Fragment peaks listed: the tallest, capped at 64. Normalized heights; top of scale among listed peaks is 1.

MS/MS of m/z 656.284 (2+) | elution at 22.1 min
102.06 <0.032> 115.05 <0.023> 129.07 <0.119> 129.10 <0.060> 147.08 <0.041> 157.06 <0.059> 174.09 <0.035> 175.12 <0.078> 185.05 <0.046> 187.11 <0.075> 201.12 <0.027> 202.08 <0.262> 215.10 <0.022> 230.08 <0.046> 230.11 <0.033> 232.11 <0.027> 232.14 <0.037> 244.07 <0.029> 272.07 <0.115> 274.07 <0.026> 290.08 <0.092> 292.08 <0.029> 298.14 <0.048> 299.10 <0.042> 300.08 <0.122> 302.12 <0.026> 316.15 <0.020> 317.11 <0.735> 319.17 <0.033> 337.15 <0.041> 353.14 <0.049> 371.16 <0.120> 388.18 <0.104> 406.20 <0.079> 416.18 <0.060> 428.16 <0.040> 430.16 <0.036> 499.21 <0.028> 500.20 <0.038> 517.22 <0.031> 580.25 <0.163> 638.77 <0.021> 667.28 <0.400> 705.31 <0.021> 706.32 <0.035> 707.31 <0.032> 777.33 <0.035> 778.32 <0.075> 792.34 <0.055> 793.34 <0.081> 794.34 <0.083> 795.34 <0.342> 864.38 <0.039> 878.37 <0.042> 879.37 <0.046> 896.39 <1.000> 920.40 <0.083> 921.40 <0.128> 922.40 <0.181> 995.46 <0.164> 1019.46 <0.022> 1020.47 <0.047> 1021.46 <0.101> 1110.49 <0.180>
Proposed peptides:
  SNDVTQSC(pam)SSGR: 90%
Modifications: propionamide on C8 | Calculated monoisotopic mass: 1310.5521 Da | Bond coverage: 10 of 11 | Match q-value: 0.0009 | Protein: Endosome/lysosome-associated apoptosis and autophagy regulator 1 (Elapor1, A2AFS3) | Position in protein: 797-808 | Taxon: Mus musculus | Neutral mass: 1310.553 Da | Stretches of unproven order: S1-N2
Fragment assignments: 175.12 y1, 232.14 y2, 319.17 y3, 406.20 y4, 580.25 y5, 667.28 y6, 795.34 y7, 896.39 y8, 995.46 y9, 1110.49 y10, 202.08 b2, 317.11 b3, 416.18 b4, 517.22 b5, 777.33 y7-18, 778.32 y7-17, 878.37 y8-18, 879.37 y8-17, 185.05 b2-17, 299.10 b3-18, 300.08 b3-17, 500.20 b5-17, 174.09 a2, 388.18 a4, 187.11 DV-28 internal, 201.12 VT internal, 215.10 DV internal, 230.08 ND internal, 230.11 TQ internal, 298.14 DVT-18 internal, 316.15 DVT internal

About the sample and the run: Biological source: Mus musculus. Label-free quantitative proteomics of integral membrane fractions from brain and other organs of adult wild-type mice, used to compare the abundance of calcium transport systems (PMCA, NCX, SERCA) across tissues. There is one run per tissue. Conditions of this sample: genotype: wild type; material: intestine; extract: integral membrane fraction (carbonate-extracted); time: adult. Proteolysis was carried out with trypsin.